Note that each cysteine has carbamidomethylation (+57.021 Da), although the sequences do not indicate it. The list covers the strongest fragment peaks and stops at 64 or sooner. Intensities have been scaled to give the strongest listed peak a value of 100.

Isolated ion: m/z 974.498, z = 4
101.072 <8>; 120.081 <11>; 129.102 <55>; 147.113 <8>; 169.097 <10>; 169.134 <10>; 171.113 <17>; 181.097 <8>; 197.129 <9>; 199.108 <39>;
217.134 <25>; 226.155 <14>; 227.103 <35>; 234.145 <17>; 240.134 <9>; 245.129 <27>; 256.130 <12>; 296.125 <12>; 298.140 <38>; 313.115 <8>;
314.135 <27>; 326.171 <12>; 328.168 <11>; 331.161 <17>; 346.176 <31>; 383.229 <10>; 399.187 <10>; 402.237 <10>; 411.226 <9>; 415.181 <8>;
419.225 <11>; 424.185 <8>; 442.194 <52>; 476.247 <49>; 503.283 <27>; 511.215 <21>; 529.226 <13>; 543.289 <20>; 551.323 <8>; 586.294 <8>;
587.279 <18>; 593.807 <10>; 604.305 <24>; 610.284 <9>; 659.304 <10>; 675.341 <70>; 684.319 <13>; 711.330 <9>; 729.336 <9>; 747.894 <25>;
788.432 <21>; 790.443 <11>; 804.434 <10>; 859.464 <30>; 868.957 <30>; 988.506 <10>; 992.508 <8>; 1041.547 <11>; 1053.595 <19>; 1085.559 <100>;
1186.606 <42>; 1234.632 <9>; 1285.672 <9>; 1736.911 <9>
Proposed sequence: SSVKTPKPVEPAASDLEPFTPTDQSVTPEAIAQGGQSK
Probability correct: 99%
Chemical formula: C169H272N44O61
Theoretical neutral mass: 3893.9535 Da
Intensity explained: 88%
Protein: Mediator of DNA damage checkpoint protein 1 (MDC1, Q14676)
Residues: 1645-1682
Measured neutral mass: 3893.963 Da
Residues the ladder does not order: S1-K4, P6-E10, P11-D15, P18-T20, P21-S25, G35-Q36
Matched peaks:
101.072 <8> <immonium Q>; 120.081 <11> <immonium F>; 129.102 <55> <y1-H2O>; 147.113 <8> <y1>; 169.097 <10> <internal PA>; 169.134 <10> <internal PV-CO>; 171.113 <17> <internal TP-CO>; 181.097 <8> <internal TP-H2O>; 197.129 <9> <internal PV>; 199.108 <39> <internal TP>;
217.134 <25> <internal PF-CO>; 226.155 <14> <internal PK>; 227.103 <35> <internal EP>; 234.145 <17> <y2>; 240.134 <9> <internal PAA>; 245.129 <27> <internal PF>; 256.130 <12> <b3-H2O>; 296.125 <12> <internal PTD-H2O>; 298.140 <38> <internal EPA>; 313.115 <8> <?>;
314.135 <27> <internal PTD>; 326.171 <12> <internal PVE>; 328.168 <11> <internal PFT-H2O>; 331.161 <17> <?>; 346.176 <31> <internal PFT>; 383.229 <10> <?>; 399.187 <10> <internal TPEA>; 402.237 <10> <b4>; 411.226 <9> <internal PEAI>; 415.181 <8> <internal TPTD>;
419.225 <11> <y4>; 424.185 <8> <?>; 442.194 <52> <internal PTDQ>; 476.247 <49> <y5>; 503.283 <27> <b5>; 511.215 <21> <?>; 529.226 <13> <internal PTDQS>; 543.289 <20> <?>; 551.323 <8> <internal PKPVE>; 586.294 <8> <y6-H2O>;
587.279 <18> <y6-NH3>; 593.807 <10> <y12^2>; 604.305 <24> <y6>; 610.284 <9> <?>; 659.304 <10> <internal PFTPTD>; 675.341 <70> <y7>; 684.319 <13> <?>; 711.330 <9> <?>; 729.336 <9> <?>; 747.894 <25> <b15^2>;
788.432 <21> <y8>; 790.443 <11> <?>; 804.434 <10> <b16^2>; 859.464 <30> <y9>; 868.957 <30> <b17^2>; 988.506 <10> <y10>; 992.508 <8> <?>; 1041.547 <11> <b20^2>; 1053.595 <19> <b10>; 1085.559 <100> <y11>;
1186.606 <42> <y12>; 1234.632 <9> <?>; 1285.672 <9> <y13>; 1736.911 <9> <b17>

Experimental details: Taxon: Homo sapiens. Proteolysis was carried out with trypsin. The spectra were recorded with HCD fragmentation.